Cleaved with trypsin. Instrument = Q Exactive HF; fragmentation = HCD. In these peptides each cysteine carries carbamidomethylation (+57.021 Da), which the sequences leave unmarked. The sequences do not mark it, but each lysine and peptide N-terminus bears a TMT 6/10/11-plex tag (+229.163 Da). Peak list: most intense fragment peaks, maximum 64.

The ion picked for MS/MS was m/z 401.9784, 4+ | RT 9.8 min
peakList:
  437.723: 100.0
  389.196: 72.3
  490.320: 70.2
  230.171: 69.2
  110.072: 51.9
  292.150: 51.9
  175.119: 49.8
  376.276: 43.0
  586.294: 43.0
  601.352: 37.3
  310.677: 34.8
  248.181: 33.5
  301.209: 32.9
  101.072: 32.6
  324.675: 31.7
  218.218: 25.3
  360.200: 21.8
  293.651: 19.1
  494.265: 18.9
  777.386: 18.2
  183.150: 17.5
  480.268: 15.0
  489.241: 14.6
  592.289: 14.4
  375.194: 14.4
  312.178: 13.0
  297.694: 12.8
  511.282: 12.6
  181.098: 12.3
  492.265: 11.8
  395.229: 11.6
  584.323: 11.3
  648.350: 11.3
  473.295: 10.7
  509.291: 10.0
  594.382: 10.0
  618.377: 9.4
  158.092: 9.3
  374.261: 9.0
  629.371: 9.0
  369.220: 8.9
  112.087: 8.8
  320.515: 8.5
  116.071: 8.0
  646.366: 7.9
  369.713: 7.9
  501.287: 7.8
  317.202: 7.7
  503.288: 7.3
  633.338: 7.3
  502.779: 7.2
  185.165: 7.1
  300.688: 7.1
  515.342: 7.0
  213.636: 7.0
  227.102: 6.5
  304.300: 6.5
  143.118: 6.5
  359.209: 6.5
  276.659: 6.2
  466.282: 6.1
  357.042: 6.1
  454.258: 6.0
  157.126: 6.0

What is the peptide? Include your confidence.
  SHGHEPLQNK | secure

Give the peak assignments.
imm(Q) (101.072) | imm(H) (110.072) | int EP (227.102) | tag ion (230.171) | b6^3+ (292.150) | b1 (317.202) | b4^2+ (324.675) | y1 (376.276) | b5^2+ (389.196) | b6^2+ (437.723) | b2 (454.258) | y2-17 (473.295) | y2 (490.320) | b7^2+ (494.265) | b3 (511.282) | y3-17 (601.352) | y3 (618.377) | b4 (648.350) | b5 (777.386)